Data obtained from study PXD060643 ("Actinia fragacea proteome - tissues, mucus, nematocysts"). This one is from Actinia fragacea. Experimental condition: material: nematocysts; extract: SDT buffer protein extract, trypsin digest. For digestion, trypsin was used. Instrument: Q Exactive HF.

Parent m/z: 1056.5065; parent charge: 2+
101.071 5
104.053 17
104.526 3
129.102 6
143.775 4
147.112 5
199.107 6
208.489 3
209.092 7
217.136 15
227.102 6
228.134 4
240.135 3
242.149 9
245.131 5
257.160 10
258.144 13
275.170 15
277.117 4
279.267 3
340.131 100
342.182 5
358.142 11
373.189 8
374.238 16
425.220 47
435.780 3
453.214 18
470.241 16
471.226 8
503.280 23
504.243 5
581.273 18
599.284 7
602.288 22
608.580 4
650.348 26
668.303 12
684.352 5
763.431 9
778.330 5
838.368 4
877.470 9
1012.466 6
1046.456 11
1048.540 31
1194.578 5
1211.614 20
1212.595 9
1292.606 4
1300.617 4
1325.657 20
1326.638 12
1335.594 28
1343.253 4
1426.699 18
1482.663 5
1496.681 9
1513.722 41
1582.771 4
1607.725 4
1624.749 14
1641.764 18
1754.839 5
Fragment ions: y1 +K 147.11, y2 +Q 275.17, y3 +V 374.24, y4 +E 503.28, y5 +F 650.35, y6 +L 763.43, y7 +N 877.47, y9 +GN 1048.54, y10 +Y 1211.61, y11 +N 1325.66, y12 +T 1426.70, y13 +S 1513.72, y14 +Q 1641.76, b2 +EP 227.10, b3 +M 358.14, b4 +L 471.23, b5 +Q 599.28, y1-H2O 129.10, y2-H2O 257.16, y2-NH3 258.14, y10-NH3 1194.58, y13-NH3 1496.68, y14-NH3 1624.75, b2-H2O 209.09, b3-H2O 340.13, b4-H2O 453.21, b5-H2O 581.27, b6-H2O 668.30, b9-H2O 1046.46, a2 199.11, internal ML-CO 217.14, internal NL 228.13, internal LQ 242.15, internal ML 245.13, internal FE 277.12, internal PML 342.18, internal MLQ 373.19, internal PMLQ 470.24, internal NLFE 504.24, immonium Q 101.07, immonium M 104.05
Interpretation: EPMLQSTNYGNNLFEVQK
Confidence: very strong, 99%
PTMs: none | Elemental formula: C92H142N24O31S | Mass error: -0.4 ppm | Share of listed intensity explained: 76% | Cleavages seen: 15 of 17 | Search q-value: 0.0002 | From protein: Spectrin beta chain (LOC116290061, A0A6P8HCV3)
Likely also present: SAASAENFPFC[Carbamidomethyl]TIDPNESR [z=2] - y5 602.29, b8 778.33, y11 1335.59, y12 1482.66